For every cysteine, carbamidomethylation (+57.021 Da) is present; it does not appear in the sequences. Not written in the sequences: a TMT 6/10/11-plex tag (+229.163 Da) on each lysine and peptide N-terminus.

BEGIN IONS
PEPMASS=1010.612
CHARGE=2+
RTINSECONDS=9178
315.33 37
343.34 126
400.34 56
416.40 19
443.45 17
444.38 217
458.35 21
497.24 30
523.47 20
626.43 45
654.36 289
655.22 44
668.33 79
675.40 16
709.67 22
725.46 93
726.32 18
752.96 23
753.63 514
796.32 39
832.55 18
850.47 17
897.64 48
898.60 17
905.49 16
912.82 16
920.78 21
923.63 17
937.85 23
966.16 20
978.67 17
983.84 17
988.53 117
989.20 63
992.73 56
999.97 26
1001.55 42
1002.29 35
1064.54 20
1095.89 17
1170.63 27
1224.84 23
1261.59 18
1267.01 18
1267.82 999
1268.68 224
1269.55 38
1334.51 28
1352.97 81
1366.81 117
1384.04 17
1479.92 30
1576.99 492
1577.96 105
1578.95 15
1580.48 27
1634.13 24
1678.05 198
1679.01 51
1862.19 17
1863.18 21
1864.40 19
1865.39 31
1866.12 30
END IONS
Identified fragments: 315.33 is a1, 343.34 is b1, 416.40 is a2, 444.38 is b2, 458.35 is y4, 626.43 is a4, 654.36 is b4, 655.22 is b4 13C, 725.46 is a5, 753.63 is b5, 897.64 is y8, 898.60 is y8 13C, 937.85 is b7, 1170.63 is y10, 1224.84 is b9, 1267.82 is y11, 1268.68 is y11 13C, 1352.97 is b10, 1366.81 is y12, 1479.92 is y13, 1576.99 is y14, 1577.96 is y14 13C, 1678.05 is y15, 1679.01 is y15 13C
Candidate: ITPLVPSWTQPIIIGR (prob. 99%)
Modified residues: only the fixed ones
Monoisotopic mass: 2019.2084 Da
Share of listed intensity explained: 77%
Backbone bonds with an ion: 11 of 15
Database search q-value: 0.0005
Protein's organism: Paratrimastix pyriformis
Observed mass: 2019.209 Da
Peptide ends: one end was not made by the enzyme
Stretches of unproven order: P11-I12, I13-R16

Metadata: Organism(s): Paratrimastix pyriformis. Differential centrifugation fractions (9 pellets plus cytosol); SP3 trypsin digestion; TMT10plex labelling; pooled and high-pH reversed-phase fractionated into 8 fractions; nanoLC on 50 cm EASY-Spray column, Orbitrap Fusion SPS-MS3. Proteins were cut into peptides with trypsin. MS2 spectra: CID, acquired on Orbitrap Fusion. Fragment m/z values are accurate only to about 0.5.